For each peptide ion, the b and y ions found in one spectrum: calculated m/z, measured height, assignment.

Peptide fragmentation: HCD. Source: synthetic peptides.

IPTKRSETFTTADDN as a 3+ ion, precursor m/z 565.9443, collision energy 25
133.061 49 y1
211.144 2 b2
248.088 18 y2
312.192 1 b3
363.115 5 y3
406.735 1 b7++
434.152 2 y4
440.287 1 b4
457.259 1 b8++
530.793 6 b9++
535.199 1 y5
581.317 18 b10++
596.388 1 b5
631.841 35 b11++
636.247 1 y6
667.359 51 b12++
724.873 63 b13++
743.344 1 y13++
782.386 100 b14++
791.871 3 y14++
812.462 1 b7
913.510 1 b8
1060.579 1 b9
1161.626 1 b10

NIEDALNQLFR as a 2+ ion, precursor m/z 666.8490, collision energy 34
175.119 14 y1
228.134 27 b2
322.187 12 y2
357.177 7 b3
435.271 8 y3
472.204 4 b4
543.241 5 b5
563.330 8 y4
656.325 1 b6
677.373 30 y5
790.457 23 y6
861.494 36 y7
898.427 1 b8
976.521 46 y8
1105.564 100 y9
1218.648 1 y10

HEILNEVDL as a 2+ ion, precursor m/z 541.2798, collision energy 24
132.102 22 y1
247.129 83 y2
267.109 21 b2
304.164 2 b5++
346.197 5 y3
368.685 27 b6++
380.193 9 b3
418.219 11 b7++
475.733 3 b8++
493.277 15 b4
607.320 18 b5
736.362 100 b6
835.431 84 b7
950.458 48 b8

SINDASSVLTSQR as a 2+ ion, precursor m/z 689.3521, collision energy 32
175.119 15 y1
201.123 32 b2
303.178 9 y2
315.166 8 b3
390.210 17 y3
430.193 10 b4
491.257 37 y4
501.230 4 b5
604.341 57 y5
703.410 27 y6
790.442 54 y7
877.474 100 y8
948.511 47 y9
1063.538 38 y10
1177.581 67 y11